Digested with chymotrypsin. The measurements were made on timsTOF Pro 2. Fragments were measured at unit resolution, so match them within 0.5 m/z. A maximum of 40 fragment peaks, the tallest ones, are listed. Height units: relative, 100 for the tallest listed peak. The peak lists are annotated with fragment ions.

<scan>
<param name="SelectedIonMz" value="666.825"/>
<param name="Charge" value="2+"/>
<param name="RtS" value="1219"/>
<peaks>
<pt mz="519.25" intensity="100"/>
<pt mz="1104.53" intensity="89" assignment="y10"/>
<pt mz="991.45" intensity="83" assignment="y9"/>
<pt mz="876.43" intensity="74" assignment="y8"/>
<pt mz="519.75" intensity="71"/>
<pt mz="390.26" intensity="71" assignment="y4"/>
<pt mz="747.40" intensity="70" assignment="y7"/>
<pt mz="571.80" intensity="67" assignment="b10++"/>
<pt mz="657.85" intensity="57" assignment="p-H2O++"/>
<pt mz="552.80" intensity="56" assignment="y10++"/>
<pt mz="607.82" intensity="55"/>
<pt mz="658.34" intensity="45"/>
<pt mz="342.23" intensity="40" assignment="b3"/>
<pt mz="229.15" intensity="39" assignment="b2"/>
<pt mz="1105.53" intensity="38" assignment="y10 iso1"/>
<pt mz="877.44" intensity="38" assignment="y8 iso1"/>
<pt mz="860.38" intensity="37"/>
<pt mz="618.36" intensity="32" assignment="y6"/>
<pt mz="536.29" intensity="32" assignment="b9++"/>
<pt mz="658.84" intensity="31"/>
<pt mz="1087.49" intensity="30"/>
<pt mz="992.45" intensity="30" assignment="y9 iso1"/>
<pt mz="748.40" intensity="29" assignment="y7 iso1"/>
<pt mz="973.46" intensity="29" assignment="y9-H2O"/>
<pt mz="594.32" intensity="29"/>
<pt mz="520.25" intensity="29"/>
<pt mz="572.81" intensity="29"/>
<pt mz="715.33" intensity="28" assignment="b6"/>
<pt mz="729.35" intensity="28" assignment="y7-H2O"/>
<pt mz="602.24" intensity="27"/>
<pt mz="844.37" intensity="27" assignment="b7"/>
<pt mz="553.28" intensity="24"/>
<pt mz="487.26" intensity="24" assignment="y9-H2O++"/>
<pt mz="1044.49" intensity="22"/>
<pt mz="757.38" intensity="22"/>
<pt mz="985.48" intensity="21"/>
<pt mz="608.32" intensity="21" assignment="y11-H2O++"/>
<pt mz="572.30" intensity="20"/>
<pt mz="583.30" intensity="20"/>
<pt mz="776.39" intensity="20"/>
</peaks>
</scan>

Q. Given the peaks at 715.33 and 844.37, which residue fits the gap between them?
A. The observed gap, 129.04, agrees with the residue mass of glutamate (E), 129.04.

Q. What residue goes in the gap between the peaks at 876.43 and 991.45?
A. The separation is 115.02, consistent with aspartate (D) at residue mass 115.03.

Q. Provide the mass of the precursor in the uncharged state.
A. Neutral mass = 2 × (m/z − 1.00728) = 1331.635 Da.

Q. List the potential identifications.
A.
1) VELDEEEVKAAT, confident

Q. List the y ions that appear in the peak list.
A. y4, y6, y7, y8, y9 and y10.

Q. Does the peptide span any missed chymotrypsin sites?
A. 1: after L3.

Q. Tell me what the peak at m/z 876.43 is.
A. At m/z 876.43 the ion is y8, which denotes the last 8 residues (EEEVKAAT), charge 1+.

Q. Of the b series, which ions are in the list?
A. b2, b3, b6, b7, b9 and b10.